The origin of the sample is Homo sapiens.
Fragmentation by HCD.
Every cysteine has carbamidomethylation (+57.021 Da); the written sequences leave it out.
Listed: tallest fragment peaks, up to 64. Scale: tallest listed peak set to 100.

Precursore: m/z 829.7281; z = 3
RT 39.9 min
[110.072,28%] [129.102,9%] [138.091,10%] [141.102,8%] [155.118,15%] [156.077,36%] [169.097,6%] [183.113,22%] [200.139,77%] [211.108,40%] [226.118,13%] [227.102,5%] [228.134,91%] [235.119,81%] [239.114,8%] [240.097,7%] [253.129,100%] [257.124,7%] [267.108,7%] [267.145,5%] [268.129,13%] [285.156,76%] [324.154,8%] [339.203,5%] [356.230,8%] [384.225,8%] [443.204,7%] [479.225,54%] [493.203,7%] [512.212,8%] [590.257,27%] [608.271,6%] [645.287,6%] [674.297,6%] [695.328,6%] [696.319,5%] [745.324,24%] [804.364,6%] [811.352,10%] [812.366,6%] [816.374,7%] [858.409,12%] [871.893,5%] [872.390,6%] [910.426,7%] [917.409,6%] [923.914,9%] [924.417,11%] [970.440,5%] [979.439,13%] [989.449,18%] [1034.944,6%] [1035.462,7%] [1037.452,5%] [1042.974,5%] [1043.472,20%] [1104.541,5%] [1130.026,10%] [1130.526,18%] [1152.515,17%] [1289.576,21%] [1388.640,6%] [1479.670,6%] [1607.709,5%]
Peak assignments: 156.077 (y1 +H); 253.129 (y2 +P); 479.225 (y4 +PE); 608.271 (y5 +E); 745.324 (y6 +H); 858.409 (y7 +I); 989.449 (y8 +M); 1152.515 (y9 +Y); 1289.576 (y10 +H); 645.287 (y10^2+); 1388.640 (y11 +V); 816.374 (y13^2+ +GW); 923.914 (y15^2+ +SQ); 1130.026 (y19^2+); 228.134 (b2 +NL); 285.156 (b3 +G); 384.225 (b4 +V); 235.119 (y2-H2O); 590.257 (y5-H2O); 871.893 (y14-NH3^2+); 979.439 (y16-NH3^2+); 1042.974 (y17-H2O^2+); 1043.472 (y17-NH3^2+); 211.108 (b2-NH3); 267.145 (b3-H2O); 268.129 (b3-NH3); 200.139 (a2); 356.230 (a4); 227.102 (int EP); 239.114 (int HE-CO); 257.124 (int QQ); 267.108 (int HE); 324.154 (int PEP); 493.203 (int HEPE); 110.072 (Imm-H); 872.390 (y14-NH3^2+ isotope); 924.417 (y15^2+ isotope); 1130.526 (y19^2+ isotope)
Top hit: NLGVQQSQGWVHYMIHEPEPH isolated at M+1
How sure: 90%
Other candidates: n/a
Matched intensity: 82%; Cleavages seen: 15 of 20; Precursor neutral mass: 2486.162 Da (M+1 peak); Stretches of unproven order: N1-L2, S7-Q8, G9-W10, P18-E19